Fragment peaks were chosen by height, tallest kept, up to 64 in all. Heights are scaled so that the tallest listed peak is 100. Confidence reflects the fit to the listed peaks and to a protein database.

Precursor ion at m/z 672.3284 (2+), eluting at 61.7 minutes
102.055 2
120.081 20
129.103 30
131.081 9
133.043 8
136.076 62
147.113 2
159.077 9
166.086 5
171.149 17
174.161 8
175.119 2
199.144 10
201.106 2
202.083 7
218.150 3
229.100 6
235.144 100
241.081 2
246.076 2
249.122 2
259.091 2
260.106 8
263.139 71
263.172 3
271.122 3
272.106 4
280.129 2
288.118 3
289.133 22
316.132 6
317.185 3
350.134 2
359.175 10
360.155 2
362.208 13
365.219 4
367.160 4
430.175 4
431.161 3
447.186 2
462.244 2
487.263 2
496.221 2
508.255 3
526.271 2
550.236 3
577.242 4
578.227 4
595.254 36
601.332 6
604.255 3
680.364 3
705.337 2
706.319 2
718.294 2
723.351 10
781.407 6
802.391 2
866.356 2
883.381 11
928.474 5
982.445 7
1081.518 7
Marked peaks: y1 +F (166.086); y2 +N (280.129); y3 +S (367.160); y5 +PM (595.254); y6 +K (723.351); y7 +C[+57.0215] (883.381); y8 +V (982.445); y9 +V (1081.518); b2 +YV (263.139); b3 +V (362.208); y3-NH3 (350.134); y5-H2O (577.242); y5-NH3 (578.227); y6-H2O (705.337); y6-NH3 (706.319); y7-NH3 (866.356); a2 (235.144); internal-VV-CO (171.149); internal-VV (199.144); internal-PM-CO (201.106); internal-SN (202.083); internal-PM (229.100); internal-VC[+57.0215] (260.106); internal-C[+57.0215]K (289.133); internal-PMS (316.132); internal-VVC[+57.0215] (359.175); internal-PMSN (430.175); immonium F (120.081); immonium C(cam) (133.043); immonium Y (136.076)
Matches:
#1 YVVVC[+57.0215]KPMSNF [99%]
Precursor error: +0.7 ppm | Intensity explained: 77% | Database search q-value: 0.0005 | Order not fixed by the main ion series: Y1-V2, P7-M8

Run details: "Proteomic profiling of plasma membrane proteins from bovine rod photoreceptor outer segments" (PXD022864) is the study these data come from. The study covers Bos taurus and Mus musculus. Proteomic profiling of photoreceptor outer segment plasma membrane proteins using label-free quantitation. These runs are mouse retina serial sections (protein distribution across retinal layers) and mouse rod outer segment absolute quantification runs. Sample details: material: retina serial section; section number: 2. Digestion: trypsin. These are HCD spectra acquired on Q Exactive HF.